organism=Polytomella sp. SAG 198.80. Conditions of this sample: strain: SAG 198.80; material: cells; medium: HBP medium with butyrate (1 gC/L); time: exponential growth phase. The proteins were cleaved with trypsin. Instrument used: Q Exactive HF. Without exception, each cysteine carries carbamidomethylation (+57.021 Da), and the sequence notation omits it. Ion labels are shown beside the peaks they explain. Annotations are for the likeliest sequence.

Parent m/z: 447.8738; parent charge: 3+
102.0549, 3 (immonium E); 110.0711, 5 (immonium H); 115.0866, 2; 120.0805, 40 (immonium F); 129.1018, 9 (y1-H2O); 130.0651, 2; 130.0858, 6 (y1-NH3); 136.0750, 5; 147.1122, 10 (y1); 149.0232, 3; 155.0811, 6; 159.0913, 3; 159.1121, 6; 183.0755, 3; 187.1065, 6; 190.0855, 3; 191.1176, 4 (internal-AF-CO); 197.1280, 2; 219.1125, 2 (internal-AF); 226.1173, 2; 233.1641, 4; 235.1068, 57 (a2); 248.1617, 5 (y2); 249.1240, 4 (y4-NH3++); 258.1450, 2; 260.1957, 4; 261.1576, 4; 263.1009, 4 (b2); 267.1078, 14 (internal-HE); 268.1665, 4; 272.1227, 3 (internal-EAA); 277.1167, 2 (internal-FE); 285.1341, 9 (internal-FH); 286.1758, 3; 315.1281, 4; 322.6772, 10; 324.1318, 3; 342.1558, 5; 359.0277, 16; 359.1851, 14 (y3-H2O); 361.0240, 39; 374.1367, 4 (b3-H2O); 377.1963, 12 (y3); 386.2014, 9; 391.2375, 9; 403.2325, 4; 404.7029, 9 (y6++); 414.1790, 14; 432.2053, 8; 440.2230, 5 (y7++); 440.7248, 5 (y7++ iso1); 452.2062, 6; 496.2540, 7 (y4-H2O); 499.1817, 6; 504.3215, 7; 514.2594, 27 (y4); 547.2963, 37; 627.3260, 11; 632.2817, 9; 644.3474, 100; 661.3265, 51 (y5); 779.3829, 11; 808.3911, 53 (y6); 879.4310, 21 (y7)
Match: DFEAAFFHETK [0.99]
Mods: none
Formula: C63H84N14O19
Calculated monoisotopic mass: 1340.6037 Da
Precursor mass error: -3.1 ppm
Intensity explained: 51%
Bonds covered: 8 of 10
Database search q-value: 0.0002
Protein: J domain-containing protein (PPAR00522_LOCUS14173, A0A7S0V4F8)
Residues whose order the peaks leave open: D1-F2, E3-A4